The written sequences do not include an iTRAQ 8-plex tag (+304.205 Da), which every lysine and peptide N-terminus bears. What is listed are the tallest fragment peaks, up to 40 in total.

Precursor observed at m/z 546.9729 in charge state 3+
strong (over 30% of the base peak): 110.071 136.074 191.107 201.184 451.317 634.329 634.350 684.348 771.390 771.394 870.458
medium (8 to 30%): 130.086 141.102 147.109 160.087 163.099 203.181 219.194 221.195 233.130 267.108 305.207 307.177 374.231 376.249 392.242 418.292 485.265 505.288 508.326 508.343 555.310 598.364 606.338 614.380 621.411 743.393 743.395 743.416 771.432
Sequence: SYEILDYK (0.99)
Mods: only the fixed ones | Molecular formula: C62[13C]14H119N15[15N]2O22 | Mass error: -9.6 ppm | Matched intensity: 16% | Taxon: Thermococcus eurythermalis | Measured neutral mass: 1637.897 Da | Residues the ladder does not order: I4-D6
Labelled peaks: 136.074 Y immonium | 392.242 b1 | 451.317 y1 | 555.310 b2 | 614.380 y2 | 684.348 b3

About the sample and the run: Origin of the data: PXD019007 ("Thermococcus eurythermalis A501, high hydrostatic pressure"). Organism(s): Thermococcus eurythermalis. Recorded for this sample: strain: A501; material: cells; medium: Thermococcales rich medium; genome: CP008887-CP008888. Proteolysis: trypsin. Instrument used: TripleTOF 5600.